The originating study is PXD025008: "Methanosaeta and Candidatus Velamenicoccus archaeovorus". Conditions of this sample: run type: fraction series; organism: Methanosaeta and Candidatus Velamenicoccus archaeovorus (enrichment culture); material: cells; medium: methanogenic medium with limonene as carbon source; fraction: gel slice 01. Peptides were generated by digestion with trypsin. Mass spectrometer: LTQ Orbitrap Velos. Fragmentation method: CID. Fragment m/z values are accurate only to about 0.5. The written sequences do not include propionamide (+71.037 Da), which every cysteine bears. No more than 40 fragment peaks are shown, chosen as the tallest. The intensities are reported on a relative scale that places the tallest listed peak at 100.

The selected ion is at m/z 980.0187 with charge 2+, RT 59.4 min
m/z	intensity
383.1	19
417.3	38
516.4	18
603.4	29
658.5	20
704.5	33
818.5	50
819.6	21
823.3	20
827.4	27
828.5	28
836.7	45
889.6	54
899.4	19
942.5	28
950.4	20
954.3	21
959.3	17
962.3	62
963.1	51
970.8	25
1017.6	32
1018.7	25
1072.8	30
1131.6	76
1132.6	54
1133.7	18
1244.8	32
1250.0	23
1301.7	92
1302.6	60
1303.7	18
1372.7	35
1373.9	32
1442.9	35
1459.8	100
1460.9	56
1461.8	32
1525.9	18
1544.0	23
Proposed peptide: WTLVSAGLNQANTSVEIR
Chance of being right: 0.99
Formula: C85H139N25O28; Precursor error: +0.4 ppm; Share of listed intensity explained: 69%; Bond coverage: 13 of 17; Precursor neutral mass: 1958.023 Da; Order not fixed by the main ion series: W1-T2, L3-V4, E16-R18
Fragment annotation: 417.3 = y3 +EIR, 516.4 = y4 +V, 603.4 = y5 +S, 704.5 = y6 +T, 818.5 = y7 +N, 889.6 = y8 +A, 1017.6 = y9 +Q, 1131.6 = y10 +N, 1244.8 = y11 +L, 1301.7 = y12 +G, 1372.7 = y13 +A, 1459.8 = y14 +S, 836.7 = y16^2+ +LV, 658.5 = b6, 828.5 = b8 +GL, 942.5 = b9 +N, 383.1 = b3-H2O, 1525.9 = b15-NH3, 819.6 = y7 13C, 1018.7 = y9 13C, 1132.6 = y10 13C, 1302.6 = y12 13C, 1373.9 = y13 13C, 1460.9 = y14 13C